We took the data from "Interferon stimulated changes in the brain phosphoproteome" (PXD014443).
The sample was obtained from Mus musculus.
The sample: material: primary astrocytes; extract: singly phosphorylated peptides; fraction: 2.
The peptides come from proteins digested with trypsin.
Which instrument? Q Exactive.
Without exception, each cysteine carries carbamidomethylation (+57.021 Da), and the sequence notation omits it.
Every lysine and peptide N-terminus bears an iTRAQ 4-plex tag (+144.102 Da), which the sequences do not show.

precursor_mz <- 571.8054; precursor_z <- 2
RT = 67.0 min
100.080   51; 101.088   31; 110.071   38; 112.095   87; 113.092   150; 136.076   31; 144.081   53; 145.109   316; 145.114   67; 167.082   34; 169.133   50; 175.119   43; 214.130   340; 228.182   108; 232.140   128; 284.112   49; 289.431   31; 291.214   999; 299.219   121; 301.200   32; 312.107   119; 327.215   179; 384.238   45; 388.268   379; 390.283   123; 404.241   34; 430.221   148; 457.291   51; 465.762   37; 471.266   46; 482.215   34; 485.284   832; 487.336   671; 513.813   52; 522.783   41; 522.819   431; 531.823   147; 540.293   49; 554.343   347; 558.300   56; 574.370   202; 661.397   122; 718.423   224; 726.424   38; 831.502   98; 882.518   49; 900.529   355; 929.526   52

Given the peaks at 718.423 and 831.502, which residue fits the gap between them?
The gap equals 113.079 and corresponds to leucine or isoleucine (L/I), which has a residue mass of 113.084.

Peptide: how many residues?
Its length is 8 residues.

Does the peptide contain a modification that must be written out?
Yes. Mods: phosphorylation on S1.

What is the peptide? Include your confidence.
S[+79.9663]LGSSPVK
Probability: 99%

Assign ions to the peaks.
mz,ion
145.109,cleaved tag
284.112,a1
291.214,y1
312.107,b1
327.215,b2-H3PO4
384.238,b3-H3PO4
390.283,y2
471.266,b4-H3PO4
482.215,b3
487.336,y3
522.819,precursor-H3PO4++
558.300,b5-H3PO4
574.370,y4
661.397,y5
718.423,y6
831.502,y7

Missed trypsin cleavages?
The peptide contains none.

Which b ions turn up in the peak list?
b1 and b3.